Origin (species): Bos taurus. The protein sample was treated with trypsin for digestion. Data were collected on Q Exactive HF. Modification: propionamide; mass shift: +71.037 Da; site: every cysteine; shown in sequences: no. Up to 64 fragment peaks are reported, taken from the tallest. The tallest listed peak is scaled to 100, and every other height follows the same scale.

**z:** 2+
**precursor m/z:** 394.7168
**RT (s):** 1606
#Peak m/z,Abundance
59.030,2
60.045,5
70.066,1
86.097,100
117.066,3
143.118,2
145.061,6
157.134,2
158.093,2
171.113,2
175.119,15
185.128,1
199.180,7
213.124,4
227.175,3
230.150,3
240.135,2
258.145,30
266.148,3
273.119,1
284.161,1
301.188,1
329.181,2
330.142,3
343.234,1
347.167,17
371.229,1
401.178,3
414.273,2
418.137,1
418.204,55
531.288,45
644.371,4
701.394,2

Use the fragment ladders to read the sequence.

With a charge of 2+, the precursor at m/z 394.7168 amounts to 787.419 Da as a neutral molecule.

Stepping through the y ions from the C-terminus, beginning from water plus a proton (19.018):
y1 175.119: +156.101 = R
y3 347.167: +172.048 = a gap consistent with D + G
y4 418.204: +71.037 = A
y5 531.288: +113.084 = L/I
y6 644.371: +113.083 = L/I
y7 701.394: +57.023 = G
Whole peptide (MH+) minus the last y ion: 87.03 = S

b ions, from the N-terminus, starting at a proton (1.007):
b2 145.061: +144.054 = a gap consistent with G + S
b3 258.145: +113.084 = L/I
b4 371.229: +113.084 = L/I

Sequence with mass gaps: SGLLA<172.048>R. Leu and Ile weigh the same, so both are written L.

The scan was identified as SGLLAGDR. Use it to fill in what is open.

172.048 = GD (calculated 172.048)
The whole peptide comes to 787.419 Da, against 787.419 measured.

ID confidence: 99%
Assigned peaks: a1 (60.05), L/I immonium (86.10), a2 (117.07), GL-CO internal (143.12), b2 (145.06), LA-CO internal (157.13), y1-NH3 (158.09), GL internal (171.11), y1 (175.12), LA internal (185.13), LL-CO internal (199.18), LL internal (227.18), a3 (230.15), b3-H2O (240.14), b3 (258.15), y5++ (266.15), y2-NH3 (273.12), y3-NH3 (330.14), a4 (343.23), y3 (347.17), b4 (371.23), y4-NH3 (401.18), y4 (418.20), y5 (531.29), y6 (644.37), y7 (701.39)